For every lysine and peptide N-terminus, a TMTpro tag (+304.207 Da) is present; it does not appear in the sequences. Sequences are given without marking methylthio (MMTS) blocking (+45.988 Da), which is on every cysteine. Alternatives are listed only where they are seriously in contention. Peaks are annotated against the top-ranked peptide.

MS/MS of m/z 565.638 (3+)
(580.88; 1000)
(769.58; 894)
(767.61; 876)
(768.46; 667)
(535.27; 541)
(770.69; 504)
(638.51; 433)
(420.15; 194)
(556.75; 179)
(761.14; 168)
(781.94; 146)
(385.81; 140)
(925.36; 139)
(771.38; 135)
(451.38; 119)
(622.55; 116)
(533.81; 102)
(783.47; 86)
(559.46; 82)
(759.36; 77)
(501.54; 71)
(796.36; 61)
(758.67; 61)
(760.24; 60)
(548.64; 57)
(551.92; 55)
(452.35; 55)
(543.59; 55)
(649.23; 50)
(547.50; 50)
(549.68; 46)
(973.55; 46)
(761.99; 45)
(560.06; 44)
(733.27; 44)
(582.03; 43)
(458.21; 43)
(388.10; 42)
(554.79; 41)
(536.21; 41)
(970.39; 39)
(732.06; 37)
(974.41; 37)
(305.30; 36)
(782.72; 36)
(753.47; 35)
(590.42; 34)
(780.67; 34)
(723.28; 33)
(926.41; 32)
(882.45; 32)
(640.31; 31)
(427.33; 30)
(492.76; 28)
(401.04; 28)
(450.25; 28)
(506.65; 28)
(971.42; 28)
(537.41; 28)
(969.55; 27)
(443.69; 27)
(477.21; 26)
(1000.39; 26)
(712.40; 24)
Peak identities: 385.81 = y3++ +YKR, 450.25 = y4++ +E, 580.88 = y7++ +GGF, 638.51 = y8++ +D, 420.15 = b1 +D, 535.27 = b2 +D, 649.23 = b4 +GG, 796.36 = b5 +F, 925.36 = b6 +E, 761.14 = b8++ +YK, 590.42 = y2-NH3, 753.47 = y3-NH3, 536.21 = b2 isotope, 926.41 = b6 isotope
Hits:
  DDGGFEYKR 0.99
Bonds covered: 6 of 8
Observed mass: 1693.892 Da

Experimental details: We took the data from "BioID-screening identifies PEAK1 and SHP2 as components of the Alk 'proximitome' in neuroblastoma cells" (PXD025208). Sample from Homo sapiens. Conditions of this sample: strain: neuroblastoma cell line expressing inducible ALK-BirA*; material: cells; extract: streptavidin pull-down of biotinylated proteins. Enzymatic digestion was performed using trypsin. Instrument used: Orbitrap Fusion Lumos. Fragmentation used: CID. Fragment masses are of low resolution, good to about 0.5 m/z.